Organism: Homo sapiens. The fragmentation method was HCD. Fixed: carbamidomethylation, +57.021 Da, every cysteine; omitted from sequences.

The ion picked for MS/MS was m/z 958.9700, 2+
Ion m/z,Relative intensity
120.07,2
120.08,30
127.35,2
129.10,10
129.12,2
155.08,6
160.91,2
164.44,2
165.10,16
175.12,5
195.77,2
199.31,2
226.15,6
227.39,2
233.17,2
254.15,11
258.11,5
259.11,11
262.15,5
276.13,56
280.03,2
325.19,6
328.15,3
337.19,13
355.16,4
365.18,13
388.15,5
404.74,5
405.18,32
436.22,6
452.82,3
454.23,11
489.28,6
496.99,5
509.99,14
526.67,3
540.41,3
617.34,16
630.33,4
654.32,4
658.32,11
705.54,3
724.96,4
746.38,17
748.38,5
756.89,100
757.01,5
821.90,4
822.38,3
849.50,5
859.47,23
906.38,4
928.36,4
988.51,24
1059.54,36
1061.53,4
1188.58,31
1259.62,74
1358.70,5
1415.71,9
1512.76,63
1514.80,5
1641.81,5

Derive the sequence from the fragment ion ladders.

Since the precursor at m/z 958.9700 has charge 2+, its neutral mass is 1915.925 Da.

Starting from water plus a proton (19.018), the y series reads from the C-terminus:
y1 175.12: +156.10 = R
y2 262.15: +87.03 = S
y4 489.28: +227.13 = a gap that fits A + R, or L/I + N, or Q + V (order open)
y5 617.34: +128.06 = Q
y6 746.38: +129.04 = E
y7 859.47: +113.09 = L/I
y8 988.51: +129.04 = E
y9 1059.54: +71.03 = A
y10 1188.58: +129.04 = E
y11 1259.62: +71.04 = A
y 1415.71: +156.09 = a gap that fits R, or G + V (order open)
y 1512.76: +97.05 = P
y 1641.81: +129.05 = E
From: last y ion; to: whole peptide (MH+); difference: 275.12 = a gap that fits F + Q, or K + M(+15.99) (order open)

The b series is read from the N-terminus and starts from a proton (1.007):
b2 276.13: +275.12 = a gap that fits F + Q, or K + M(+15.99) (order open)
b3 405.18: +129.05 = E
b 658.32: +253.14 = a gap that fits P + R (order open)

That gives {275.12}EP{156.09}AEAELEQ{227.13}SR; these steps do not settle the rest. L stands for leucine or isoleucine, which have the same mass.

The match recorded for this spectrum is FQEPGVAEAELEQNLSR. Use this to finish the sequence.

275.12 = FQ (calculated 275.127)
156.09 = GV (calculated 156.090)
227.13 = NL (calculated 227.127)
Peptide mass: 1915.928 Da (calculated).

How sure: 0.99
Labelled peaks: {"175.12": "y1", "262.15": "y2", "489.28": "y4", "617.34": "y5", "746.38": "y6", "859.47": "y7", "988.51": "y8", "1059.54": "y9", "1188.58": "y10", "1259.62": "y11", "1415.71": "y13", "1512.76": "y14", "756.89": "y14++", "1641.81": "y15", "276.13": "b2", "405.18": "b3", "658.32": "b6", "748.38": "y14-NH3++", "259.11": "b2-NH3", "388.15": "b3-NH3", "155.08": "int. PG", "254.15": "int. PGV", "258.11": "int. QE", "325.19": "int. PGVA", "355.16": "int. QEP", "454.23": "int. PGVAE", "120.08": "imm. F"}